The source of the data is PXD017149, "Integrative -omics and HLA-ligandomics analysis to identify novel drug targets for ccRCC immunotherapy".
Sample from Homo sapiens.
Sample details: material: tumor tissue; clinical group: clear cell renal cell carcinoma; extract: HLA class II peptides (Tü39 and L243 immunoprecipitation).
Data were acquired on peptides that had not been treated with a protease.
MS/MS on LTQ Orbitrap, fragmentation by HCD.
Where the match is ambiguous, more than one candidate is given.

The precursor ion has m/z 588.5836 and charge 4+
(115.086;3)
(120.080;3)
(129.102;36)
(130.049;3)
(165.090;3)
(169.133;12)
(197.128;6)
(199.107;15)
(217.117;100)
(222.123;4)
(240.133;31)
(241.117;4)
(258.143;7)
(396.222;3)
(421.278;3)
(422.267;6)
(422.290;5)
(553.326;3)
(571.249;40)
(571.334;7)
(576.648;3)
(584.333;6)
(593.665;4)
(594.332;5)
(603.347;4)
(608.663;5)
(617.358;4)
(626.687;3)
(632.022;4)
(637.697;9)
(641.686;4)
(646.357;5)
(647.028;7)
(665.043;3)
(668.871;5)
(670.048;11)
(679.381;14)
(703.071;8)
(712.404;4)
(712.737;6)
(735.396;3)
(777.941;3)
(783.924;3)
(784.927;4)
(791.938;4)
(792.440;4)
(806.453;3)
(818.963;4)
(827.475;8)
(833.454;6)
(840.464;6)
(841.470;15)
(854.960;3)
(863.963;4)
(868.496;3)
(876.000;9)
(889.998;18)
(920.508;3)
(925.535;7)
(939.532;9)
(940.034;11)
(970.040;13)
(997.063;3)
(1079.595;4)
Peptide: KEPGLQIWRVEKFDLVPVPT, 90%
Mass error: +0.2 ppm; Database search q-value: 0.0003; From protein: Gelsolin (GSN, P06396); Residues: 64-83; Protein's organism: Homo sapiens; Neutral mass: 2350.305 Da; Residues whose order the peaks leave open: K1-E2, P3-E11, K12-F13, P19-T20
Fragment ions:
120.080: imm(F)
169.133: internal-VP-CO
197.128: internal-VP
199.107: y2-H2O
217.117: y2
240.133: b2-H2O
241.117: b2-NH3
258.143: b2
396.222: internal-PGLQ
584.333: internal-QIWR
647.028: b16³⁺
668.871: b11²⁺
679.381: b17³⁺
712.404: b18³⁺
712.737: b18³⁺ M+1
784.927: y13-NH3²⁺
806.453: b13²⁺
841.470: y14-NH3²⁺
854.960: b14-H2O²⁺
863.963: b14²⁺
920.508: b15²⁺
970.040: b16²⁺